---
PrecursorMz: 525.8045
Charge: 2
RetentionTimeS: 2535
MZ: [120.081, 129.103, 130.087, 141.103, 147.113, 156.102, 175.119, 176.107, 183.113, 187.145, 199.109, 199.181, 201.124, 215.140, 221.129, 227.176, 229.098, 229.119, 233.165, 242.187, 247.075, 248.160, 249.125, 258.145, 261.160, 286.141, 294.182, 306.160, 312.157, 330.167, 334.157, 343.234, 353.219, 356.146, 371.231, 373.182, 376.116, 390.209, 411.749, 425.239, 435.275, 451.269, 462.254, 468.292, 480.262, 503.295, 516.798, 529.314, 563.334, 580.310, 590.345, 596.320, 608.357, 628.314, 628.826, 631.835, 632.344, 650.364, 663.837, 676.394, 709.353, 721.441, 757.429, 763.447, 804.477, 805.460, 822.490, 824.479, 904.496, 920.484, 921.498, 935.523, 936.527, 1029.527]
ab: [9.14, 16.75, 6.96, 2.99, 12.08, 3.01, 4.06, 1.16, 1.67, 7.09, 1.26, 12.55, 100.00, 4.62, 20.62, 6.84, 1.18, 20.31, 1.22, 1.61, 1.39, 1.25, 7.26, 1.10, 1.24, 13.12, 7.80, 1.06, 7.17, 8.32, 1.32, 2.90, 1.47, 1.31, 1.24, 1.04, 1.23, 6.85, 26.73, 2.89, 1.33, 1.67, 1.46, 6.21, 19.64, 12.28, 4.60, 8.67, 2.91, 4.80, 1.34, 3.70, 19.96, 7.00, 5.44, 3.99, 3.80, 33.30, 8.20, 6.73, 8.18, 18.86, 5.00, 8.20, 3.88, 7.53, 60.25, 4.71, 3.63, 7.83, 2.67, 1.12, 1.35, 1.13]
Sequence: DITLKWFK (more likely than not); DLTLKWFK (less likely)
Leucine and isoleucine cannot be told apart here.
Measured neutral mass: 1049.594 Da
Ion assignments (top candidate):
imm(F): 120.081
y1-H2O: 129.103
y1-NH3: 130.087
y1: 147.113
IT-CO internal: 187.145
a2: 201.124
IT internal: 215.140
b2: 229.119
LK internal: 242.187
y2: 294.182
WF-CO internal: 306.160
b3-H2O: 312.157
b3: 330.167
WF internal: 334.157
TLK internal: 343.234
y6 2+: 411.749
b4-H2O: 425.239
y3-H2O: 462.254
y7 2+: 468.292
y3: 480.262
precursor-H2O 2+: 516.798
TLKW internal: 529.314
y4-H2O: 590.345
y4: 608.357
y5: 721.441
b6: 757.429
y6-H2O: 804.477
y6-NH3: 805.460
y6: 822.490
b7: 904.496

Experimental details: Derived from Homo sapiens. Digestion protease: trypsin. Peptides were fragmented with HCD.